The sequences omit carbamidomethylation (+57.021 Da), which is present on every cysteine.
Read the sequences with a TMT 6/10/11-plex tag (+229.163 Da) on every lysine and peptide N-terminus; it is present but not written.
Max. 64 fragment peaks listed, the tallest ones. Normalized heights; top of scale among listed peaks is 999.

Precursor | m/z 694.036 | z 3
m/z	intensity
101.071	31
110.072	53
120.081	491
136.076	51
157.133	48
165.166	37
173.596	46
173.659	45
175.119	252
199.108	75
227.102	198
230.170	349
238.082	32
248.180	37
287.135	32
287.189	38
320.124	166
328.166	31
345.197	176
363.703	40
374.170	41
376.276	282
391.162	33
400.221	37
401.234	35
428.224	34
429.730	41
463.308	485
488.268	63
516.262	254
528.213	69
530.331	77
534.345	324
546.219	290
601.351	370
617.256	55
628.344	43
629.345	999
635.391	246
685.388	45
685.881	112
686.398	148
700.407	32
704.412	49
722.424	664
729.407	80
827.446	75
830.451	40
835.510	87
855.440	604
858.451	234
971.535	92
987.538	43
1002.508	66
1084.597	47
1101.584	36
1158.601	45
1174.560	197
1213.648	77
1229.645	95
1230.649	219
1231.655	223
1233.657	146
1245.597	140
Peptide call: N[+0.9840]GNLPEFGDAISTASK (95%)
Molecular formula: C85[13C]8H148N20[15N]2O31 | Calculated mass: 2079.0890 Da | Explained intensity: 71% | Bond coverage: 12 of 15 | Protein match: Talin-1 (TLN1, Q9Y490) | Residues: 1416-1431
Peak labels: 120.081 [imm F] | 199.108 [int PE-CO] | 227.102 [int PE] | 230.170 [cleaved tag] | 320.124 [int FGD] | 345.197 [b(1)+] | 374.170 [int PEF] | 376.276 [y(1)+] | 391.162 [int FGDA] | 463.308 [y(2)+] | 488.268 [a(3)+] | 516.262 [b(3)+] | 534.345 [y(3)+] | 546.219 [int PEFGD] | 601.351 [a(4)+] | 617.256 [int PEFGDA] | 629.345 [b(4)+] | 635.391 [y(4)+] | 704.412 [y(5)-H2O+] | 722.424 [y(5)+] | 827.446 [a(6)+] | 835.510 [y(6)+] | 855.440 [b(6)+] | 1002.508 [b(7)+] | 1174.560 [b(9)+] | 1245.597 [b(10)+]

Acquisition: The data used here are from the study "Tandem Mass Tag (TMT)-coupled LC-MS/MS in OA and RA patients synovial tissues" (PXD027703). Sample from Homo sapiens. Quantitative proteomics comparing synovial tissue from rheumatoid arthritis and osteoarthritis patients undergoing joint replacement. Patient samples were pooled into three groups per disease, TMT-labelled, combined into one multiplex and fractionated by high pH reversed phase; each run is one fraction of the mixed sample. Digestion: trypsin. Fragment spectra were generated by HCD and measured on Q Exactive.